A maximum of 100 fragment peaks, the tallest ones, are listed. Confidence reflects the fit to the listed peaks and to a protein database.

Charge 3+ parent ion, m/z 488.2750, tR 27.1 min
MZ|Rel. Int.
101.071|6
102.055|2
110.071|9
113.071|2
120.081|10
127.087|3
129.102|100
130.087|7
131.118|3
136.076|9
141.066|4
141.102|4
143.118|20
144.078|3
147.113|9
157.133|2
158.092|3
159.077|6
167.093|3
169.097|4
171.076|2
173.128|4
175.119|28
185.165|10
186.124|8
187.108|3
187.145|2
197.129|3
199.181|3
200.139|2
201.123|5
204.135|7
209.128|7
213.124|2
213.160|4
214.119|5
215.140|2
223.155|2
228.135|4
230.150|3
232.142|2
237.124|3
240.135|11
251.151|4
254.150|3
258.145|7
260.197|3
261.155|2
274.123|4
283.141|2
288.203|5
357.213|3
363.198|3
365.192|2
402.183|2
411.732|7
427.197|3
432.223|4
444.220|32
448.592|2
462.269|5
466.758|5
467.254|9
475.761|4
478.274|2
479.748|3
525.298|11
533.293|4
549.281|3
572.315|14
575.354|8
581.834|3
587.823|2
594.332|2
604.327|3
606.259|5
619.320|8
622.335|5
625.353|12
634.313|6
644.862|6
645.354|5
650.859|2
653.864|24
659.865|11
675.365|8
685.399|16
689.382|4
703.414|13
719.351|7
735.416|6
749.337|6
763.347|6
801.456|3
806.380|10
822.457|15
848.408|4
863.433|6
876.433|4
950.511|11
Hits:
1. [+57.0215]-VGSLVQHLKPGDR	0.85
Error: -1.4 ppm
Intensity explained: 55%
Cleavages seen: 10 of 12
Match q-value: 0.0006
Protein match: Sorbitol dehydrogenase (SORD, A0A9L0SY64)
Species: Equus caballus
Annotation: y1 at 175.12, y4 at 444.22, y5 at 572.32, y6 at 685.40, y7 at 822.46, y7^2 at 411.73, y8 at 950.51, y8^2 at 475.76, y9^2 at 525.30, y10^2 at 581.83, y11^2 at 625.35, y12^2 at 653.86, b2 at 214.12, y1-NH3 at 158.09, y4-NH3 at 427.20, y8-H2O^2 at 466.76, y12-NH3^2 at 645.35, b3-H2O at 283.14, a1 at 129.10, a2 at 186.12, internal-SL-CO at 173.13, internal-LV-CO at 185.17, internal-VQ-CO at 200.14, internal-SL at 201.12, internal-LV at 213.16, internal-HL-CO at 223.16, internal-VQ at 228.14, internal-GSL-H2O at 240.14, internal-HL at 251.15, internal-GSL at 258.15, internal-GSLV at 357.21, internal-VQH at 365.19, internal-LVQH at 478.27, immonium Q at 101.07, immonium H at 110.07

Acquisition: Organism of origin: Equus caballus. Sample details: material: embryo (conceptus). The digesting enzyme was trypsin. The measurements used Q Exactive HF as the mass spectrometer and HCD for fragmentation.